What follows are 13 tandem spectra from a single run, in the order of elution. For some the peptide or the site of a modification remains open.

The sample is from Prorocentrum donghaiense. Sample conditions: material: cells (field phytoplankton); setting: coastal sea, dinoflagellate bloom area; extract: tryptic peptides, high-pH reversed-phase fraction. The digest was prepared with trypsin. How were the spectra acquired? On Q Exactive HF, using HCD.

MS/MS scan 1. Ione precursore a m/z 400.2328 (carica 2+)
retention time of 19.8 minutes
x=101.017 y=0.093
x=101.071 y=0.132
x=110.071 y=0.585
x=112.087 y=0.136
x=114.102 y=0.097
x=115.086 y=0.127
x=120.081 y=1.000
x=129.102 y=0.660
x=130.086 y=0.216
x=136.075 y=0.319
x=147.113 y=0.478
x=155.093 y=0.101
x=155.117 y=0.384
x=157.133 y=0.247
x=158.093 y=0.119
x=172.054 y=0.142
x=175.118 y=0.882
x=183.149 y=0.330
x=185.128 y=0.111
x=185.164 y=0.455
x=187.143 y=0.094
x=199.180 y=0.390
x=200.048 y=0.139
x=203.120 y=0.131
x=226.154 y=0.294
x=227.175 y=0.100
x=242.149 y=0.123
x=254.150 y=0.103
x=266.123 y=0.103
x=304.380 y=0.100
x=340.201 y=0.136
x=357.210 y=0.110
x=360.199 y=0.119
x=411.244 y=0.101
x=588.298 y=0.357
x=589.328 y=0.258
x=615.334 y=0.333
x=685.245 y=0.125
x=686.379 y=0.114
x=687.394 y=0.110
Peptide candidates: {"LAGFVHR": 0.60}
Annotated peaks:
x=101.017 y=0.093 = ?
x=101.071 y=0.132 = ?
x=110.071 y=0.585 = imm. H
x=112.087 y=0.136 = imm. R-NH3
x=114.102 y=0.097 = ?
x=115.086 y=0.127 = ?
x=120.081 y=1.000 = imm. F
x=129.102 y=0.660 = ?
x=130.086 y=0.216 = ?
x=136.075 y=0.319 = ?
x=147.113 y=0.478 = ?
x=155.093 y=0.101 = ?
x=155.117 y=0.384 = ?
x=157.133 y=0.247 = a2
x=158.093 y=0.119 = y1-NH3
x=172.054 y=0.142 = ?
x=175.118 y=0.882 = y1
x=183.149 y=0.330 = ?
x=185.128 y=0.111 = b2
x=185.164 y=0.455 = ?
x=187.143 y=0.094 = ?
x=199.180 y=0.390 = ?
x=200.048 y=0.139 = ?
x=203.120 y=0.131 = ?
x=226.154 y=0.294 = ?
x=227.175 y=0.100 = ?
x=242.149 y=0.123 = b3
x=254.150 y=0.103 = ?
x=266.123 y=0.103 = ?
x=304.380 y=0.100 = ?
x=340.201 y=0.136 = ?
x=357.210 y=0.110 = ?
x=360.199 y=0.119 = ?
x=411.244 y=0.101 = y3
x=588.298 y=0.357 = ?
x=589.328 y=0.258 = ?
x=615.334 y=0.333 = y5
x=685.245 y=0.125 = ?
x=686.379 y=0.114 = ?
x=687.394 y=0.110 = ?

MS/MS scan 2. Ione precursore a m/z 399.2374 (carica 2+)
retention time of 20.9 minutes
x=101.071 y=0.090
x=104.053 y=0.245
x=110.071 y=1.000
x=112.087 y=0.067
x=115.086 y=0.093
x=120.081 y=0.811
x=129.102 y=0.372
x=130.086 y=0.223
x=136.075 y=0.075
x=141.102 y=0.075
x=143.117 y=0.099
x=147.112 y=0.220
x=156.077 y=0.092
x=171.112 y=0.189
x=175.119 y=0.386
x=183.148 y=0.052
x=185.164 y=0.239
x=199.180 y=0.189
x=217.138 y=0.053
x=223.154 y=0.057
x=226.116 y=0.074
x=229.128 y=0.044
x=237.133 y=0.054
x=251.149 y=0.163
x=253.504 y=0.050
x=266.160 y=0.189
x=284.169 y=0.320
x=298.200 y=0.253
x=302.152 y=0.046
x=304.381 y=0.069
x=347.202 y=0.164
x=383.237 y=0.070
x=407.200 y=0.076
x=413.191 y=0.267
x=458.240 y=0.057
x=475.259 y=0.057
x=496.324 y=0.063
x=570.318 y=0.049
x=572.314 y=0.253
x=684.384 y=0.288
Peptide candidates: no reliable match

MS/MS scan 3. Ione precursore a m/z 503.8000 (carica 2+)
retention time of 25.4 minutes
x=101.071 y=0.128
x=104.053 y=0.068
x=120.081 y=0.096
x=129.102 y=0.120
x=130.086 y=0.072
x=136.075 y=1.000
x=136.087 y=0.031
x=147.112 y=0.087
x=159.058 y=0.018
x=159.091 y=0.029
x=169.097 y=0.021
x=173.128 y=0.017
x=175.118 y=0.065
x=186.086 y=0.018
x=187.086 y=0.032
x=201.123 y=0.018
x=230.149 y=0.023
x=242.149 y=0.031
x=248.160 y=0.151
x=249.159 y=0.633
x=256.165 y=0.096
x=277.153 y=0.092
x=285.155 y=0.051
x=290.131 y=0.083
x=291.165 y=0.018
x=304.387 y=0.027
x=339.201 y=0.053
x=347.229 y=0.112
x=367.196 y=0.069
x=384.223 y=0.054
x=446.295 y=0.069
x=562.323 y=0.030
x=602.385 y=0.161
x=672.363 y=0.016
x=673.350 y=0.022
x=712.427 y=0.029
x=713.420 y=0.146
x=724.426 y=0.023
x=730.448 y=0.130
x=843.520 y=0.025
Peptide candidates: {"YLQGVVVTK": 0.99}
Chemical formula: C47H79N11O13
Cleavages seen: 7 of 8
Annotated peaks:
x=101.071 y=0.128 = imm. Q
x=104.053 y=0.068 = ?
x=120.081 y=0.096 = ?
x=129.102 y=0.120 = y1-H2O
x=130.086 y=0.072 = y1-NH3
x=136.075 y=1.000 = imm. Y
x=136.087 y=0.031 = ?
x=147.112 y=0.087 = y1
x=159.058 y=0.018 = ?
x=159.091 y=0.029 = ?
x=169.097 y=0.021 = ?
x=173.128 y=0.017 = internal-VT-CO
x=175.118 y=0.065 = ?
x=186.086 y=0.018 = internal-QG
x=187.086 y=0.032 = ?
x=201.123 y=0.018 = internal-VT
x=230.149 y=0.023 = y2-H2O
x=242.149 y=0.031 = internal-LQ
x=248.160 y=0.151 = y2
x=249.159 y=0.633 = a2
x=256.165 y=0.096 = internal-GVV
x=277.153 y=0.092 = b2
x=285.155 y=0.051 = internal-QGV
x=290.131 y=0.083 = ?
x=291.165 y=0.018 = ?
x=304.387 y=0.027 = ?
x=339.201 y=0.053 = ?
x=347.229 y=0.112 = y3
x=367.196 y=0.069 = ?
x=384.223 y=0.054 = internal-QGVV
x=446.295 y=0.069 = y4
x=562.323 y=0.030 = ?
x=602.385 y=0.161 = y6
x=672.363 y=0.016 = ?
x=673.350 y=0.022 = ?
x=712.427 y=0.029 = y7-H2O
x=713.420 y=0.146 = y7-NH3
x=724.426 y=0.023 = ?
x=730.448 y=0.130 = y7
x=843.520 y=0.025 = y8

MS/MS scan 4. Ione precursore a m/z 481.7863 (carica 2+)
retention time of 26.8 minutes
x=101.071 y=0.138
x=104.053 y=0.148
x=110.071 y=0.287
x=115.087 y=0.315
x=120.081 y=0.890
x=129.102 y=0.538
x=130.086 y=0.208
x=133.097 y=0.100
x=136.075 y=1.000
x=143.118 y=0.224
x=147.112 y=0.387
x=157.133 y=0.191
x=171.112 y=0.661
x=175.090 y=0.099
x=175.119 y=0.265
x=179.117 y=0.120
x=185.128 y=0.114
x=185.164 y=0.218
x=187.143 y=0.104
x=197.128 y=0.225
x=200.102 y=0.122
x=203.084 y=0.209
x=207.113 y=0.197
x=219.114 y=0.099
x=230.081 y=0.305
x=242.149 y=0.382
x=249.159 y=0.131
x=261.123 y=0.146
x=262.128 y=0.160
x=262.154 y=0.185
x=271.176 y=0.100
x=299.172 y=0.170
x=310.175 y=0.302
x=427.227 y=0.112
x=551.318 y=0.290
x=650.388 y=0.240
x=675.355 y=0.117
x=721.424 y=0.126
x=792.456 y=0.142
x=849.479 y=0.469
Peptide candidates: {"GIAAVQYLK": 0.75, "LGALGYLQK": 0.15}
The fragments do not clearly separate these candidates.
Annotated peaks (top candidate):
x=101.071 y=0.138 = imm. Q
x=104.053 y=0.148 = ?
x=110.071 y=0.287 = ?
x=115.087 y=0.315 = ?
x=120.081 y=0.890 = ?
x=129.102 y=0.538 = y1-H2O
x=130.086 y=0.208 = y1-NH3
x=133.097 y=0.100 = ?
x=136.075 y=1.000 = imm. Y
x=143.118 y=0.224 = a2
x=147.112 y=0.387 = y1
x=157.133 y=0.191 = ?
x=171.112 y=0.661 = b2
x=175.090 y=0.099 = ?
x=175.119 y=0.265 = ?
x=179.117 y=0.120 = ?
x=185.128 y=0.114 = ?
x=185.164 y=0.218 = ?
x=187.143 y=0.104 = ?
x=197.128 y=0.225 = ?
x=200.102 y=0.122 = ?
x=203.084 y=0.209 = ?
x=207.113 y=0.197 = ?
x=219.114 y=0.099 = ?
x=230.081 y=0.305 = ?
x=242.149 y=0.382 = b3
x=249.159 y=0.131 = ?
x=261.123 y=0.146 = ?
x=262.128 y=0.160 = ?
x=262.154 y=0.185 = ?
x=271.176 y=0.100 = ?
x=299.172 y=0.170 = internal-AVQ
x=310.175 y=0.302 = ?
x=427.227 y=0.112 = ?
x=551.318 y=0.290 = y4
x=650.388 y=0.240 = y5
x=675.355 y=0.117 = ?
x=721.424 y=0.126 = y6
x=792.456 y=0.142 = y7
x=849.479 y=0.469 = ?

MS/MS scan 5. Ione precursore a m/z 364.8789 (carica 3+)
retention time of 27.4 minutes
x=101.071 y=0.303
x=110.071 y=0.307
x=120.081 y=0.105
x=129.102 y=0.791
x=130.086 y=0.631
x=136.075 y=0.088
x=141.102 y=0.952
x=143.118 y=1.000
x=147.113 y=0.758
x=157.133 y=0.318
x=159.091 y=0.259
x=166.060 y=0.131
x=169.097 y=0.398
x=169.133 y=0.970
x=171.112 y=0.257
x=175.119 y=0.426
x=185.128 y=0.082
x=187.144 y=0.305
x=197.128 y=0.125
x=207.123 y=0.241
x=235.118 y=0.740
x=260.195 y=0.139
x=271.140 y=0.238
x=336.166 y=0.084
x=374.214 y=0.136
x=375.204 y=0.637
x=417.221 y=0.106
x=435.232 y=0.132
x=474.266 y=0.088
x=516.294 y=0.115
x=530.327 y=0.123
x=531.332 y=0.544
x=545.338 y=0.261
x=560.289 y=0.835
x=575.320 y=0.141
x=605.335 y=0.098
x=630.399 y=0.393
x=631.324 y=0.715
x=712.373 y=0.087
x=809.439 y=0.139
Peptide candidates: {"IGLPHTVPMK": 0.98}
Chemical formula: C50H85N13O12S
Cleavages seen: 6 of 9
Annotated peaks:
x=101.071 y=0.303 = ?
x=110.071 y=0.307 = imm. H
x=120.081 y=0.105 = ?
x=129.102 y=0.791 = y1-H2O
x=130.086 y=0.631 = y1-NH3
x=136.075 y=0.088 = ?
x=141.102 y=0.952 = ?
x=143.118 y=1.000 = a2
x=147.113 y=0.758 = y1
x=157.133 y=0.318 = ?
x=159.091 y=0.259 = ?
x=166.060 y=0.131 = ?
x=169.097 y=0.398 = ?
x=169.133 y=0.970 = ?
x=171.112 y=0.257 = b2
x=175.119 y=0.426 = ?
x=185.128 y=0.082 = ?
x=187.144 y=0.305 = ?
x=197.128 y=0.125 = ?
x=207.123 y=0.241 = ?
x=235.118 y=0.740 = ?
x=260.195 y=0.139 = ?
x=271.140 y=0.238 = ?
x=336.166 y=0.084 = internal-PHT
x=374.214 y=0.136 = ?
x=375.204 y=0.637 = y3
x=417.221 y=0.106 = ?
x=435.232 y=0.132 = internal-PHTV
x=474.266 y=0.088 = ?
x=516.294 y=0.115 = ?
x=530.327 y=0.123 = ?
x=531.332 y=0.544 = ?
x=545.338 y=0.261 = ?
x=560.289 y=0.835 = ?
x=575.320 y=0.141 = y5
x=605.335 y=0.098 = ?
x=630.399 y=0.393 = ?
x=631.324 y=0.715 = ?
x=712.373 y=0.087 = y6
x=809.439 y=0.139 = y7

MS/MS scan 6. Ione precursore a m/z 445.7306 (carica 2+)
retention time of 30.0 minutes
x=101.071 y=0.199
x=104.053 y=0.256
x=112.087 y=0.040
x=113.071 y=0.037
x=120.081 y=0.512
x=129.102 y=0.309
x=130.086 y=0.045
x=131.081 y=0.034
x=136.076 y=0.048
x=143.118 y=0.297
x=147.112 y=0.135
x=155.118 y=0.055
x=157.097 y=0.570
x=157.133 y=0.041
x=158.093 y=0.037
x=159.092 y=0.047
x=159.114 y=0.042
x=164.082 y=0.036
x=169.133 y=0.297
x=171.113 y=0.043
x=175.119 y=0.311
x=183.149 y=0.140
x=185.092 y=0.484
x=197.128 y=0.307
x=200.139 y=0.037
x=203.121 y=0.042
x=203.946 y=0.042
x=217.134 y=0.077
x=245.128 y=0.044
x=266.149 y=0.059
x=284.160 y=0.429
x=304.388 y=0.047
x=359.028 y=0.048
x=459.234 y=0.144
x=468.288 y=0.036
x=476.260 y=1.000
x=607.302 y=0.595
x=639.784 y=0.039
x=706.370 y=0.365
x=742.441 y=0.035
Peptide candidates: {"SPVMPFGR": 0.75}
Annotated peaks:
x=101.071 y=0.199 = ?
x=104.053 y=0.256 = imm. M
x=112.087 y=0.040 = imm. R-NH3
x=113.071 y=0.037 = ?
x=120.081 y=0.512 = imm. F
x=129.102 y=0.309 = ?
x=130.086 y=0.045 = ?
x=131.081 y=0.034 = ?
x=136.076 y=0.048 = ?
x=143.118 y=0.297 = ?
x=147.112 y=0.135 = ?
x=155.118 y=0.055 = ?
x=157.097 y=0.570 = a2
x=157.133 y=0.041 = ?
x=158.093 y=0.037 = y1-NH3
x=159.092 y=0.047 = ?
x=159.114 y=0.042 = ?
x=164.082 y=0.036 = ?
x=169.133 y=0.297 = internal-PV-CO
x=171.113 y=0.043 = ?
x=175.119 y=0.311 = y1
x=183.149 y=0.140 = ?
x=185.092 y=0.484 = b2
x=197.128 y=0.307 = internal-PV
x=200.139 y=0.037 = ?
x=203.121 y=0.042 = ?
x=203.946 y=0.042 = ?
x=217.134 y=0.077 = internal-PF-CO
x=245.128 y=0.044 = internal-PF
x=266.149 y=0.059 = b3-H2O
x=284.160 y=0.429 = b3
x=304.388 y=0.047 = ?
x=359.028 y=0.048 = ?
x=459.234 y=0.144 = y4-NH3
x=468.288 y=0.036 = ?
x=476.260 y=1.000 = y4
x=607.302 y=0.595 = y5
x=639.784 y=0.039 = ?
x=706.370 y=0.365 = y6
x=742.441 y=0.035 = ?

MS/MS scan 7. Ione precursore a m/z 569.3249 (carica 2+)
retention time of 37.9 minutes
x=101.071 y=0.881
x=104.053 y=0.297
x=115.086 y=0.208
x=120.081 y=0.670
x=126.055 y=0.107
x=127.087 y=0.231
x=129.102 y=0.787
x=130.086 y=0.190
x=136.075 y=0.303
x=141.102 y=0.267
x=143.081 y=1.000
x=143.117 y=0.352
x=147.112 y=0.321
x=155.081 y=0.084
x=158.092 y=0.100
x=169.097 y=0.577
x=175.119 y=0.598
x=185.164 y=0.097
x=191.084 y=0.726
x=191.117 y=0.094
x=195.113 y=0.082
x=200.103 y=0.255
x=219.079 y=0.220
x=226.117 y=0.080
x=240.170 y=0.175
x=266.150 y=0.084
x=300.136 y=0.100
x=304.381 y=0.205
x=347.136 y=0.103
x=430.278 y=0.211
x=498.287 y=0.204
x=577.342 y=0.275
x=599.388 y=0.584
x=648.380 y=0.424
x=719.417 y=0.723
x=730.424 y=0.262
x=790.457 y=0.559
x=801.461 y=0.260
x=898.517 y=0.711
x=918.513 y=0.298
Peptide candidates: {"AAPPAMPTLLR": 0.95}
Chemical formula: C51H88N14O13S
Cleavages seen: 6 of 10
Annotated peaks:
x=101.071 y=0.881 = ?
x=104.053 y=0.297 = imm. M
x=115.086 y=0.208 = a2
x=120.081 y=0.670 = ?
x=126.055 y=0.107 = ?
x=127.087 y=0.231 = ?
x=129.102 y=0.787 = ?
x=130.086 y=0.190 = ?
x=136.075 y=0.303 = ?
x=141.102 y=0.267 = ?
x=143.081 y=1.000 = b2
x=143.117 y=0.352 = ?
x=147.112 y=0.321 = ?
x=155.081 y=0.084 = ?
x=158.092 y=0.100 = y1-NH3
x=169.097 y=0.577 = ?
x=175.119 y=0.598 = y1
x=185.164 y=0.097 = ?
x=191.084 y=0.726 = ?
x=191.117 y=0.094 = ?
x=195.113 y=0.082 = ?
x=200.103 y=0.255 = ?
x=219.079 y=0.220 = ?
x=226.117 y=0.080 = ?
x=240.170 y=0.175 = ?
x=266.150 y=0.084 = internal-APP
x=300.136 y=0.100 = internal-PAM
x=304.381 y=0.205 = ?
x=347.136 y=0.103 = ?
x=430.278 y=0.211 = ?
x=498.287 y=0.204 = y9^2+
x=577.342 y=0.275 = ?
x=599.388 y=0.584 = y5
x=648.380 y=0.424 = ?
x=719.417 y=0.723 = ?
x=730.424 y=0.262 = y6
x=790.457 y=0.559 = ?
x=801.461 y=0.260 = y7
x=898.517 y=0.711 = y8
x=918.513 y=0.298 = ?

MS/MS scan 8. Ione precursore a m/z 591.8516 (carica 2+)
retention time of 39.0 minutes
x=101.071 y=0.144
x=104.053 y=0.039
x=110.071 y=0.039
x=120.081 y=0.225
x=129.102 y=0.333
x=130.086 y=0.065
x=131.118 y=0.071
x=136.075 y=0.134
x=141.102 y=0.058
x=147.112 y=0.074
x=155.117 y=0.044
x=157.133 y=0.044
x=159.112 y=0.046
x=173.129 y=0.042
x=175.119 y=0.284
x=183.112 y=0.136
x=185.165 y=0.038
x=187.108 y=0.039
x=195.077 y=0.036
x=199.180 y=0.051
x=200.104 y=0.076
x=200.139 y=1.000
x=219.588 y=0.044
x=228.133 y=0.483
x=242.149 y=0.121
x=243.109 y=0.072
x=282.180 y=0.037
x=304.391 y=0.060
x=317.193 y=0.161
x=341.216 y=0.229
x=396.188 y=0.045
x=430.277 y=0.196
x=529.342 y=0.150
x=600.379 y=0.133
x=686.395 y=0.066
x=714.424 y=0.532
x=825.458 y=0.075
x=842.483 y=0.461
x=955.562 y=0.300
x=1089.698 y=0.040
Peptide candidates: {"NLLQNAVIAAR": 0.99}
Chemical formula: C51H91N17O15
Cleavages seen: 8 of 10
Annotated peaks:
x=101.071 y=0.144 = imm. Q
x=104.053 y=0.039 = ?
x=110.071 y=0.039 = ?
x=120.081 y=0.225 = ?
x=129.102 y=0.333 = ?
x=130.086 y=0.065 = ?
x=131.118 y=0.071 = ?
x=136.075 y=0.134 = ?
x=141.102 y=0.058 = ?
x=147.112 y=0.074 = ?
x=155.117 y=0.044 = ?
x=157.133 y=0.044 = ?
x=159.112 y=0.046 = ?
x=173.129 y=0.042 = ?
x=175.119 y=0.284 = y1
x=183.112 y=0.136 = ?
x=185.165 y=0.038 = ?
x=187.108 y=0.039 = ?
x=195.077 y=0.036 = ?
x=199.180 y=0.051 = ?
x=200.104 y=0.076 = ?
x=200.139 y=1.000 = a2
x=219.588 y=0.044 = ?
x=228.133 y=0.483 = b2
x=242.149 y=0.121 = internal-LQ
x=243.109 y=0.072 = internal-QN
x=282.180 y=0.037 = ?
x=304.391 y=0.060 = ?
x=317.193 y=0.161 = y3
x=341.216 y=0.229 = b3
x=396.188 y=0.045 = ?
x=430.277 y=0.196 = y4
x=529.342 y=0.150 = y5
x=600.379 y=0.133 = y6
x=686.395 y=0.066 = ?
x=714.424 y=0.532 = y7
x=825.458 y=0.075 = y8-NH3
x=842.483 y=0.461 = y8
x=955.562 y=0.300 = y9
x=1089.698 y=0.040 = ?

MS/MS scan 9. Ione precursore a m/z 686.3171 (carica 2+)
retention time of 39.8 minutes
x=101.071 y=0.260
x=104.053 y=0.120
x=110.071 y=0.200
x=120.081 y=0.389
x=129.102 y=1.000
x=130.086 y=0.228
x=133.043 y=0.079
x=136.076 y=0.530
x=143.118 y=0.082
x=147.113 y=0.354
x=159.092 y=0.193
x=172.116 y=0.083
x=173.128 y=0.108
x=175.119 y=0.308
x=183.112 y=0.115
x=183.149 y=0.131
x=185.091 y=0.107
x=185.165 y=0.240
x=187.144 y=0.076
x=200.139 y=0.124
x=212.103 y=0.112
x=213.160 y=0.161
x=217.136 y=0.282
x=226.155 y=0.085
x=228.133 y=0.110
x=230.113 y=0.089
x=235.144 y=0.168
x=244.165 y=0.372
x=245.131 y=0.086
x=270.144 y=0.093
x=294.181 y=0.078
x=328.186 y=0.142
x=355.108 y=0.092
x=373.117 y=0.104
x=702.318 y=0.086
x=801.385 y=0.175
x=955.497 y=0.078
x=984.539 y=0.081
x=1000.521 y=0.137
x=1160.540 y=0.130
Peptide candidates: no confident match

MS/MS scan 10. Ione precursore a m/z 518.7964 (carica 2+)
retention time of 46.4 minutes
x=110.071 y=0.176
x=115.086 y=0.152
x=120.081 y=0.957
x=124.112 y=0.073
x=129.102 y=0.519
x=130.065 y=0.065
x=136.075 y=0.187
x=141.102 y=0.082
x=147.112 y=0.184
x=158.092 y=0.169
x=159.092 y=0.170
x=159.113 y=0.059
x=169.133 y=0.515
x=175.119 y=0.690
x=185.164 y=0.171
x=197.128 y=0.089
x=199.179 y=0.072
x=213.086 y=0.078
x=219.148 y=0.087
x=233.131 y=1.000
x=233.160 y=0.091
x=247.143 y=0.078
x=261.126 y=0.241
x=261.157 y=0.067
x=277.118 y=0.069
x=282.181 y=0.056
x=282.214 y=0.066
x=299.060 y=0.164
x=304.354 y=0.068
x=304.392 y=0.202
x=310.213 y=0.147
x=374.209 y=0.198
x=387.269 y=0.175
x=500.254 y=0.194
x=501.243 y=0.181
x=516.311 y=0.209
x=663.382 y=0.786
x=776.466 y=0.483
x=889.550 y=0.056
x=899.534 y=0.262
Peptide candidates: {"M(ox)LIFEVLR": 0.98}
Chemical formula: C48H81N11O12S
Cleavages seen: 6 of 7
Annotated peaks:
x=110.071 y=0.176 = ?
x=115.086 y=0.152 = ?
x=120.081 y=0.957 = imm. F
x=124.112 y=0.073 = ?
x=129.102 y=0.519 = ?
x=130.065 y=0.065 = ?
x=136.075 y=0.187 = ?
x=141.102 y=0.082 = ?
x=147.112 y=0.184 = ?
x=158.092 y=0.169 = y1-NH3
x=159.092 y=0.170 = ?
x=159.113 y=0.059 = ?
x=169.133 y=0.515 = ?
x=175.119 y=0.690 = y1
x=185.164 y=0.171 = ?
x=197.128 y=0.089 = b2-CH4SO
x=199.179 y=0.072 = ?
x=213.086 y=0.078 = ?
x=219.148 y=0.087 = ?
x=233.131 y=1.000 = a2
x=233.160 y=0.091 = ?
x=247.143 y=0.078 = ?
x=261.126 y=0.241 = b2
x=261.157 y=0.067 = internal-IF
x=277.118 y=0.069 = internal-FE
x=282.181 y=0.056 = ?
x=282.214 y=0.066 = ?
x=299.060 y=0.164 = ?
x=304.354 y=0.068 = ?
x=304.392 y=0.202 = ?
x=310.213 y=0.147 = b3-CH4SO
x=374.209 y=0.198 = b3
x=387.269 y=0.175 = y3
x=500.254 y=0.194 = ?
x=501.243 y=0.181 = ?
x=516.311 y=0.209 = y4
x=663.382 y=0.786 = y5
x=776.466 y=0.483 = y6
x=889.550 y=0.056 = y7
x=899.534 y=0.262 = ?

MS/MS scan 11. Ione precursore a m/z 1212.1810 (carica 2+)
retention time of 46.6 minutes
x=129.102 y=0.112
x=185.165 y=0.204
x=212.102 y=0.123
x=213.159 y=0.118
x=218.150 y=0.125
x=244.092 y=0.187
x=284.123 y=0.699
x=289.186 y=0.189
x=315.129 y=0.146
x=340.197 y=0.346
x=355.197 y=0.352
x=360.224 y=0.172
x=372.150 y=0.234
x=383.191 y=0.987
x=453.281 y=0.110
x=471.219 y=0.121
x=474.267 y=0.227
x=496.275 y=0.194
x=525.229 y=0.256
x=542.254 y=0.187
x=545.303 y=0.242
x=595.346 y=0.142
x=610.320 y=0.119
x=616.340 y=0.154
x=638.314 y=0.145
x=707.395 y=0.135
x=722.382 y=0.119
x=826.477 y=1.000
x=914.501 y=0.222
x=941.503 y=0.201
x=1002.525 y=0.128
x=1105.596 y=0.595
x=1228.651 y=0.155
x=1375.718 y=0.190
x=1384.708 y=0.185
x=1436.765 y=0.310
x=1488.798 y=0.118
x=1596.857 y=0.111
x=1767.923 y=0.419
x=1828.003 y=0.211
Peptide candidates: unidentified

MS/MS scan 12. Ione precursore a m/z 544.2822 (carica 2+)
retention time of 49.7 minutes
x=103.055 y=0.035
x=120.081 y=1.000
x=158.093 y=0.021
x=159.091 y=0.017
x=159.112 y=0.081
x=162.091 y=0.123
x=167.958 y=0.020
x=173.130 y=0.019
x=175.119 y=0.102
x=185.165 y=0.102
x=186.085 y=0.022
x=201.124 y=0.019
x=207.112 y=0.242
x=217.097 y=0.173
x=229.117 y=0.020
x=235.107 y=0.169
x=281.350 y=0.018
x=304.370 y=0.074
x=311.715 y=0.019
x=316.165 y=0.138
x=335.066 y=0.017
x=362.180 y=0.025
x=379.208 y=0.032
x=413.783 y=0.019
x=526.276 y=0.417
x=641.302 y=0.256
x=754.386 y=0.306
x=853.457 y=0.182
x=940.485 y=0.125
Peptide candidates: {"FSVIDFGFR": 0.99}
Chemical formula: C53H74N12O13
Cleavages seen: 7 of 8
Annotated peaks:
x=103.055 y=0.035 = ?
x=120.081 y=1.000 = imm. F
x=158.093 y=0.021 = y1-NH3
x=159.091 y=0.017 = ?
x=159.112 y=0.081 = ?
x=162.091 y=0.123 = ?
x=167.958 y=0.020 = ?
x=173.130 y=0.019 = ?
x=175.119 y=0.102 = y1
x=185.165 y=0.102 = ?
x=186.085 y=0.022 = ?
x=201.124 y=0.019 = internal-ID-CO
x=207.112 y=0.242 = a2
x=217.097 y=0.173 = b2-H2O
x=229.117 y=0.020 = internal-ID
x=235.107 y=0.169 = b2
x=281.350 y=0.018 = ?
x=304.370 y=0.074 = ?
x=311.715 y=0.019 = ?
x=316.165 y=0.138 = b3-H2O
x=335.066 y=0.017 = ?
x=362.180 y=0.025 = y3-NH3
x=379.208 y=0.032 = y3
x=413.783 y=0.019 = ?
x=526.276 y=0.417 = y4
x=641.302 y=0.256 = y5
x=754.386 y=0.306 = y6
x=853.457 y=0.182 = y7
x=940.485 y=0.125 = y8

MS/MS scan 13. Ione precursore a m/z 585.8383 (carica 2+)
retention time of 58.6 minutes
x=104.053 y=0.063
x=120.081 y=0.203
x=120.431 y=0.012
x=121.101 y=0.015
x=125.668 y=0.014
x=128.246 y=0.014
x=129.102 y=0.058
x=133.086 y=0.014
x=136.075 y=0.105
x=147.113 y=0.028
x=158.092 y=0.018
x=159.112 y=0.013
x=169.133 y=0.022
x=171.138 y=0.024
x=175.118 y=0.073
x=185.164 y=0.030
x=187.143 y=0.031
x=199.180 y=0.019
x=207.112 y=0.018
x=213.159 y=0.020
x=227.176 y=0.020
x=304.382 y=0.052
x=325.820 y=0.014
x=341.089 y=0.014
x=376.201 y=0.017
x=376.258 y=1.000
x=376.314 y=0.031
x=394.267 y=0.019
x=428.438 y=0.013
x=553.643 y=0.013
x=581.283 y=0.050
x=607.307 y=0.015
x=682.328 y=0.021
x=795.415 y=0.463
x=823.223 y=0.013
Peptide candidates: unidentified